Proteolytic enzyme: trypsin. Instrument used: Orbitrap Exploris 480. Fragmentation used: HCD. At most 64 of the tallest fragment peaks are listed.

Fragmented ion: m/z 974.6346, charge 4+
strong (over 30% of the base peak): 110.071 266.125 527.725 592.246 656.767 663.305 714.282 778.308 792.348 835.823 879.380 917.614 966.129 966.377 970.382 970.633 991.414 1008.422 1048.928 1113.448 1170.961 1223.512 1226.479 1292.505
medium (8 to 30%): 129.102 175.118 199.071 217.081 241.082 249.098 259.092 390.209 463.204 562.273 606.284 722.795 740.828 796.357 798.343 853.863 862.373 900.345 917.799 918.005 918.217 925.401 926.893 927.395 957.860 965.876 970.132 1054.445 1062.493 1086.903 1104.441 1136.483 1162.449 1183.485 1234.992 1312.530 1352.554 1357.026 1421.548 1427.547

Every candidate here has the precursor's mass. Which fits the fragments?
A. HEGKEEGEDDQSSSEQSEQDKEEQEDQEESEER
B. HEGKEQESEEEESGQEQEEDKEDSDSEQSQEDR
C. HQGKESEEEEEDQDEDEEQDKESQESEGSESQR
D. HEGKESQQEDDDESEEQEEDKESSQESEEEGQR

Option C. Matches among the b and y ions: 2 for A, 12 for B, 39 for C and 3 for D.

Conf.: 0.99
Interpreted peaks: [(110.071, "imm. H"), (175.118, "y1"), (199.071, "int(ES-H2O)"), (217.081, "int(ES)"), (241.082, "int(EE-H2O)"), (249.098, "b2-NH3"), (259.092, "int(EE)"), (266.125, "b2"), (390.209, "y3"), (463.204, "b8++"), (527.725, "b9++"), (562.273, "b5-H2O"), (592.246, "b10++"), (606.284, "y5"), (656.767, "b11++"), (663.305, "y6"), (714.282, "b12++"), (740.828, "y13++"), (778.308, "b13++"), (792.348, "y7"), (796.357, "b7"), (798.343, "y14++"), (835.823, "b14++"), (853.863, "y15-NH3++"), (862.373, "y15++"), (879.380, "y8"), (900.345, "b15++"), (925.401, "b8"), (926.893, "y16++"), (927.395, "y16++ isotope"), (957.860, "b16++"), (970.132, "precursor-H2O++++"), (970.382, "precursor-NH3++++"), (970.633, "precursor-NH3++++ isotope"), (991.414, "y17++"), (1008.422, "y9"), (1048.928, "y18++"), (1054.445, "b9"), (1086.903, "b18++"), (1104.441, "y19-H2O++"), (1113.448, "y19++"), (1136.483, "y10"), (1162.449, "y20-NH3++"), (1170.961, "y20++"), (1183.485, "b10"), (1223.512, "y11"), (1226.479, "y21-NH3++"), (1234.992, "y21++"), (1292.505, "y22++"), (1312.530, "b11"), (1352.554, "y12"), (1357.026, "y23++"), (1421.548, "y24++"), (1427.547, "b12")]